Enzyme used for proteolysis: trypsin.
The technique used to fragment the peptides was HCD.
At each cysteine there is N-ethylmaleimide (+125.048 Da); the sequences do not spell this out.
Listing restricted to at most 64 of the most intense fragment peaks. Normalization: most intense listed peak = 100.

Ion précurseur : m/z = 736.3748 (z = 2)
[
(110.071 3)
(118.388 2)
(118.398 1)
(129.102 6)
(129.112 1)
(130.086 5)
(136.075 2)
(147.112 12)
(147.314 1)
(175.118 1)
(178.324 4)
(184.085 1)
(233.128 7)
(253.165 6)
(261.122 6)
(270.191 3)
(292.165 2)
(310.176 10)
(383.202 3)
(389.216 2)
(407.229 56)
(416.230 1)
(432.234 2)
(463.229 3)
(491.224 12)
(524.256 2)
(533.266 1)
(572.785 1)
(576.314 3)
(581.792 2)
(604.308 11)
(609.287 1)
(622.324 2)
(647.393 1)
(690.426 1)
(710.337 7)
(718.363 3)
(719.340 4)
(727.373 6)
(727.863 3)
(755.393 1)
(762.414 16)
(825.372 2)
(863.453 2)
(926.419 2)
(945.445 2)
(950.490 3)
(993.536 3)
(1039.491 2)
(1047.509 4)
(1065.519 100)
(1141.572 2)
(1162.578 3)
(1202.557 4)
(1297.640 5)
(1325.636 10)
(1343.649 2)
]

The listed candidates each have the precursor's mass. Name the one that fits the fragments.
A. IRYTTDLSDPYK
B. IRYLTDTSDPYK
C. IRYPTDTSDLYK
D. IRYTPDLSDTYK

B
Matched b and y ions stand at 15 for A, 20 for B, 8 for C and 8 for D.

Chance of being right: 99%
Peak assignments:
- y1 +K, 147.112
- y2 +Y, 310.176
- y3 +P, 407.229
- y5 +SD, 609.287
- y6 +T, 710.337
- y7 +D, 825.372
- y8 +T, 926.419
- y9 +L, 1039.491
- y10 +Y, 1202.557
- b2 +IR, 270.191
- b5 +YLT, 647.393
- b6 +D, 762.414
- b7 +T, 863.453
- b7 2+, 432.234
- b8 +S, 950.490
- b9 +D, 1065.519
- b9 2+, 533.266
- b10 +P, 1162.578
- b10 2+, 581.792
- b11 +Y, 1325.636
- y1-H2O, 129.102
- y1-NH3, 130.086
- y2-H2O, 292.165
- y3-H2O, 389.216
- b2-NH3, 253.165
- b3-NH3, 416.230
- b9-H2O, 1047.509
- b9-H2O 2+, 524.256
- b10-H2O 2+, 572.785
- a11, 1297.640
- prec-H2O 2+, 727.373
- prec-NH3 2+, 727.863
- internal-PY-CO, 233.128
- internal-PY, 261.122
- imm R, 129.112
- imm Y, 136.075